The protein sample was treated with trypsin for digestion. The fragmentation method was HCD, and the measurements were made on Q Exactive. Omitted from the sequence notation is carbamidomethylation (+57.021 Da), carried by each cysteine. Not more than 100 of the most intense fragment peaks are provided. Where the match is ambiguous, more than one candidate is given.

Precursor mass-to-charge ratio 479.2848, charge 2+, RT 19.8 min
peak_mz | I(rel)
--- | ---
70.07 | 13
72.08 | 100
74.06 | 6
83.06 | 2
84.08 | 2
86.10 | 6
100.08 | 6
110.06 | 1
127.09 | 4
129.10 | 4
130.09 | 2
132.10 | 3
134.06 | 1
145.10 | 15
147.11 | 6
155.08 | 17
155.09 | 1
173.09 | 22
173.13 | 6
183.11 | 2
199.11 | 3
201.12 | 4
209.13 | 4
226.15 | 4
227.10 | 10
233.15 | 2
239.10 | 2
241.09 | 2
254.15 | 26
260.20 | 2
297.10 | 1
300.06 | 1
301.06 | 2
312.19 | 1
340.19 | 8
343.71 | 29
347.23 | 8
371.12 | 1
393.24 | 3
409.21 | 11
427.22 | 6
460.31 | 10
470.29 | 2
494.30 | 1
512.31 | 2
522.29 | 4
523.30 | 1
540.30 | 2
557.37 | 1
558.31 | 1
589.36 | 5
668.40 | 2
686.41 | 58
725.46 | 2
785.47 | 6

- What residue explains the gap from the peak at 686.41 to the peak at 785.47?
  A difference of 99.06 is observed; it matches valine (V), residue mass 99.07.

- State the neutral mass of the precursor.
  Multiplying (m/z − 1.00728) by 2 gives a neutral mass of 956.555 Da.

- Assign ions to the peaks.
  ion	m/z
P immonium	70.07
V immonium	72.08
T immonium	74.06
K-NH3 immonium	84.08
L/I immonium	86.10
y1-H2O	129.10
y1-NH3	130.09
a2	145.10
y1	147.11
b2-H2O	155.08
b2	173.09
internal TV-CO	173.13
internal TV-H2O	183.11
internal PE-CO	199.11
internal TV	201.12
internal PE	227.10
b3-H2O	254.15
y2	260.20
internal PEL	340.19
y6++	343.71
y3	347.23
y7++	393.24
internal TVPE	427.22
y4	460.31
internal PELSI	540.30
y5	589.36
y6-H2O	668.40
y6	686.41
y7	785.47

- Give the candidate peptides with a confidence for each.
  - ATVPELSIK: confident

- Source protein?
  Probable protein phosphatase 2C 68 (PP2C68, Q84JD5, Arabidopsis thaliana), residues 369 to 377; it is shared, with other genes numbering 3.

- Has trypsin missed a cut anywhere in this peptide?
  Missed cleavages: none.